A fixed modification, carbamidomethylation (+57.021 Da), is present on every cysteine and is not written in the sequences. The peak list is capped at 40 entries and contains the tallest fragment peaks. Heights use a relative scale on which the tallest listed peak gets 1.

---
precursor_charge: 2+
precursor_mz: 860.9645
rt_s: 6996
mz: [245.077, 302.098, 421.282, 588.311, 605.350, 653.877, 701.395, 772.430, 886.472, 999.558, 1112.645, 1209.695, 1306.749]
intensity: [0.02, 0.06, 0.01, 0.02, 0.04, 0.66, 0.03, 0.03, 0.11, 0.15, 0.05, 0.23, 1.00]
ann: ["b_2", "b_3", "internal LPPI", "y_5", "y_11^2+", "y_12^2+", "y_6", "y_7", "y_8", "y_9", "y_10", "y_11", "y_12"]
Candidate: DEGLPPILNALEVQGR - 99%
Theoretical neutral mass: 1719.9155 Da
Error: -0.6 ppm
Bond coverage: 10 of 15
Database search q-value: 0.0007
Source protein: ATP synthase F(1) complex subunit beta, mitochondrial (ATP5F1B, P06576)
Location: 76-91
Species: Homo sapiens
Measured neutral mass: 1719.914 Da
Termini: one end was not made by the enzyme

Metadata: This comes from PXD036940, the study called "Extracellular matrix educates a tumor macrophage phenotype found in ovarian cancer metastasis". The sample comes from Homo sapiens. Sample details: clinical group: ovarian cancer metastasis; extract: ECM enrichment, urea solubilization, trypsin digest. The sample was digested using trypsin. Tandem mass spectra were obtained on Q Exactive.